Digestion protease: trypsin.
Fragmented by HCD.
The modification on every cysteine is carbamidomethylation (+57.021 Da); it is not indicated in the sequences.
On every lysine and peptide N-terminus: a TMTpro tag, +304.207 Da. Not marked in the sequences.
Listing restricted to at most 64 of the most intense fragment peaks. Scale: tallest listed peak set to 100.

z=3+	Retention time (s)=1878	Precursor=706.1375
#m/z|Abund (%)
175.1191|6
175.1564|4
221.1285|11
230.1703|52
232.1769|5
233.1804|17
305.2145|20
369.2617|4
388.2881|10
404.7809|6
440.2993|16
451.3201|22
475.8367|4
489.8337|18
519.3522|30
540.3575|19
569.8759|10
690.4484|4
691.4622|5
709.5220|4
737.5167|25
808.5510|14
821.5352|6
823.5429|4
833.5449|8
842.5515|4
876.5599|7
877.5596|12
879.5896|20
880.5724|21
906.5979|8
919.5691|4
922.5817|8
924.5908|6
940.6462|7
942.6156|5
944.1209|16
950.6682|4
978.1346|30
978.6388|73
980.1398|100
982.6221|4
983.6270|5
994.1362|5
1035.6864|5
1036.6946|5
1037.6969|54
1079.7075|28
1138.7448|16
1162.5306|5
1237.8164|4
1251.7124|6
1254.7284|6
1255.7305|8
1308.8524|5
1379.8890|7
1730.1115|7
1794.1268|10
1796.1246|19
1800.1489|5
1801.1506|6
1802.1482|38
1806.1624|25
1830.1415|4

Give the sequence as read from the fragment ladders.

Precursor m/z 706.1375, charge 3+, neutral mass 2115.391 Da.

Series: y; read from: C-terminus; start: water plus a proton (19.018):
y1 451.3201: +432.3023 = K(+304.21)
y3 940.6462: +489.3261 = tentatively G + K(+304.21), order unknown
y4 1037.6969: +97.0507 = P
y5 1138.7448: +101.0479 = T
y6 1237.8164: +99.0716 = V
y7 1308.8524: +71.0360 = A
y8 1379.8890: +71.0366 = A
Spacing between the final y ion and MH+: 736.51 = K(+304.21) with the terminal +304.21

b series | from N-terminus | start H+ (1.007):
b1 737.5167: +736.5094 = K(+304.21) with the terminal +304.21
b2 808.5510: +71.0343 = A
b3 879.5896: +71.0386 = A
b5 1079.7075: +200.1179 = tentatively L/I + S, or T + V, order unknown

Result: KAAVTP{489.3261}K, incomplete where a mass is shown.

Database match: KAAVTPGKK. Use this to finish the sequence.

489.3261 Da is GK(+304.21), whose residues add up to 489.324.
Whole peptide: calculated 2115.389 Da, measured 2115.391.

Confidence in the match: confident, 99%
Ions assigned: {"451.3201": "y1", "940.6462": "y3", "1037.6969": "y4", "519.3522": "y4^2", "1138.7448": "y5", "569.8759": "y5^2", "1237.8164": "y6", "1308.8524": "y7", "1379.8890": "y8", "690.4484": "y8^2", "737.5167": "b1", "369.2617": "b1^2", "808.5510": "b2", "404.7809": "b2^2", "879.5896": "b3", "440.2993": "b3^2", "489.8337": "b4^2", "1079.7075": "b5", "540.3575": "b5^2", "833.5449": "b8^2", "709.5220": "a1", "305.2145": "intact tag"}